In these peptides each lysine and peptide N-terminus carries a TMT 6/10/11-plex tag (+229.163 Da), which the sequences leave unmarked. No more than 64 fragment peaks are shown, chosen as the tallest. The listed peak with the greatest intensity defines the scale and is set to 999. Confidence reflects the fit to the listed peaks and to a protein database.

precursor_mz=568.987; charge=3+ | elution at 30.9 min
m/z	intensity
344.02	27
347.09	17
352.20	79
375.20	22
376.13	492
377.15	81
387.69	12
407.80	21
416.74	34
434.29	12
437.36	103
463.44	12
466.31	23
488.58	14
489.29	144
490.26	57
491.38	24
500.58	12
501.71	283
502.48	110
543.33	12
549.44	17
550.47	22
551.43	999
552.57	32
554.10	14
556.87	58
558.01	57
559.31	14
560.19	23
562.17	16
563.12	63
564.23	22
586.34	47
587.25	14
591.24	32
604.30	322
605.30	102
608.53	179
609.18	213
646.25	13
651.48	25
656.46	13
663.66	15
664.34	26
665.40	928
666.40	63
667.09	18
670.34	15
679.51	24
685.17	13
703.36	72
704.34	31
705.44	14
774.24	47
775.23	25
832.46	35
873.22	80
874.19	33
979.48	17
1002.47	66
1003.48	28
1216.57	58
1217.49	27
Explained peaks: y1 at 376.13; y2 at 489.29; y3 at 604.30; y4 at 703.36; y4^2+ at 352.20; y5 at 832.46; y5^2+ at 416.74; y6^2+ at 466.31; b5 at 774.24; b6 at 873.22; b6^2+ at 437.36; b7 at 1002.47; b7^2+ at 501.71; b8^2+ at 551.43; b9 at 1216.57; b9^2+ at 609.18; b10^2+ at 665.40; prec-H2O^3+ at 563.12; y1 13C at 377.15; y2 13C at 490.26; y3 13C at 605.30; y4 13C at 704.34; b5 13C at 775.23; b6 13C at 874.19; b7 13C at 1003.48; b9 13C at 1217.49
Putative IDs:
* SAQEEVEVDIK 0.99
Mods: only the fixed ones
Calculated monoisotopic mass: 1703.9347 Da
Intensity explained: 80%
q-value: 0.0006
Species: Homo sapiens
Neutral mass: 1703.939 Da

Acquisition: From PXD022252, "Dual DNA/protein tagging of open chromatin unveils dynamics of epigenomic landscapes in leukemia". Species sampled: Homo sapiens. Experimental condition: material: nuclear lysate; extract: streptavidin enrichment of biotin-tagged chromatin proteins. Proteins were subjected to digestion with trypsin. Acquisition details: instrument LTQ Orbitrap, fragmentation CID. Fragment masses are of low resolution, good to about 0.5 m/z.